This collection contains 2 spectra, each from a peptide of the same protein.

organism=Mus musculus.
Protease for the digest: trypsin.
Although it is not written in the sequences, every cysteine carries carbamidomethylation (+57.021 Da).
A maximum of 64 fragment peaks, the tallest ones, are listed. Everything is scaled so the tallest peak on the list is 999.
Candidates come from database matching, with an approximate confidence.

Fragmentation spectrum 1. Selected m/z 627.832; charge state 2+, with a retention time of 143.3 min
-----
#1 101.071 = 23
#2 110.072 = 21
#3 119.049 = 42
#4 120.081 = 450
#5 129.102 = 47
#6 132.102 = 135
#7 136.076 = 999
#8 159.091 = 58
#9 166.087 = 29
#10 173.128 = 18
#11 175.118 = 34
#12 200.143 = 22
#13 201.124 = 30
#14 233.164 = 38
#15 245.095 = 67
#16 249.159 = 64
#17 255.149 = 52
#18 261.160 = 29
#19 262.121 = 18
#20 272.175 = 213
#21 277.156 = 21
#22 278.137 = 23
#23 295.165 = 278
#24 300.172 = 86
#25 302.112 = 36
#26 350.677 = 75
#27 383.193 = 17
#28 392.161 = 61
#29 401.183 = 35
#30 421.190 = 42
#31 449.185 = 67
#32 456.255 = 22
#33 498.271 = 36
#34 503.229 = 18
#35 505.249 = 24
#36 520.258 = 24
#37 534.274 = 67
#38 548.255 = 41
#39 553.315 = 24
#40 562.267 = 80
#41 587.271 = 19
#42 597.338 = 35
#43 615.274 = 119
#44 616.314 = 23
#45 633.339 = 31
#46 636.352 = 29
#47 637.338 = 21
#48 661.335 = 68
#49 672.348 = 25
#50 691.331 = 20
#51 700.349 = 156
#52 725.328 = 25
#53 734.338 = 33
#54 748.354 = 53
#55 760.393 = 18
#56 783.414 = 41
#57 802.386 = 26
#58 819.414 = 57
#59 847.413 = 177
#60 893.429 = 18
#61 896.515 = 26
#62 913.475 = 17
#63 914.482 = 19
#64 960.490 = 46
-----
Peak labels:
132.102 y1 +L
295.165 y2 +Y
300.172 b2 +WI
456.255 b4 +VG
553.315 b5 +P
700.349 b6 +M[+15.9949]
847.413 b7 +F
960.490 b8 +L
277.156 y2-H2O
636.352 b6-CH4SO
783.414 b7-CH4SO
272.175 a2
233.164 int(FL-CO)
245.095 int(PM[+15.9949])
261.160 int(FL)
392.161 int(PM[+15.9949]F)
401.183 int(VGPM[+15.9949])
449.185 int(GPM[+15.9949]F)
505.249 int(PM[+15.9949]FL)
120.081 Imm-F
136.076 Imm-Y
159.091 Imm-W
Ranking: {"WIVGPM[+15.9949]FLYL": "85%", "WIVGP[+15.9949]MFLYL": "10%"}

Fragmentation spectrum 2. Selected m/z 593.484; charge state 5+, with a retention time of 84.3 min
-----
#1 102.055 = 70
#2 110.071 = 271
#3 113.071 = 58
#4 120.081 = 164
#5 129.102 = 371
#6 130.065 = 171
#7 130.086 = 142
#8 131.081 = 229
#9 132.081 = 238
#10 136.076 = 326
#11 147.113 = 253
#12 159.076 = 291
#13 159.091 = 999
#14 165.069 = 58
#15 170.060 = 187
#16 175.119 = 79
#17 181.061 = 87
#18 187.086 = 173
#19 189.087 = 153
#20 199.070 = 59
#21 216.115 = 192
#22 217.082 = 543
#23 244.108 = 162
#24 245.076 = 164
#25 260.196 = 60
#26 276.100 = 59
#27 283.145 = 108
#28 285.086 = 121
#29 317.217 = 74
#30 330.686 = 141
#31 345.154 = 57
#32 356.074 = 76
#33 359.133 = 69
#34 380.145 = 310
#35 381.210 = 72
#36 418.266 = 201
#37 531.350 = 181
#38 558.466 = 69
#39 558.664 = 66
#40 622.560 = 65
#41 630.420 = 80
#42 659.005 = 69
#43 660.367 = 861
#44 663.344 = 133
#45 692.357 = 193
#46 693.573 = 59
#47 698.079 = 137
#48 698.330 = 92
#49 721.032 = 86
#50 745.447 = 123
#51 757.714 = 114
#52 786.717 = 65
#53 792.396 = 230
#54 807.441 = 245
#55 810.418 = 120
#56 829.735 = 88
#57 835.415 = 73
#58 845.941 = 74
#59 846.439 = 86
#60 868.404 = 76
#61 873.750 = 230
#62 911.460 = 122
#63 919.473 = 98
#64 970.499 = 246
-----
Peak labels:
147.113 y1 +K
260.196 y2 +L
317.217 y3 +G
418.266 y4 +T
531.350 y5 +I
630.420 y6 +V
745.447 y7 +D
692.357 y12++
810.418 y14++ +VH
845.941 y15++ +A
919.473 y16++ +F
659.005 y17+++ +H
792.396 y21+++
835.415 y22+++ +E
873.750 y23+++ +D
159.076 b2 +TG
345.154 b3 +W
129.102 y1-H2O
130.086 y1-NH3
131.081 a2
359.133 int(GWD)
102.055 Imm-E
110.071 Imm-H
120.081 Imm-F
159.091 Imm-W
846.439 y15++ 13C
Ranking: {"TGWDESQANHFAVHHDEEKDVITGLK": "99%"}

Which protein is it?
NADPH oxidase 2 (Cybb, Q61093).

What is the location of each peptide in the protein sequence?
WIVGPMFLYL (272-281), TGWDESQANHFAVHHDEEKDVITGLK (481-506).

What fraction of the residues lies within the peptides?
Together they cover 36 out of 570 residues (6%).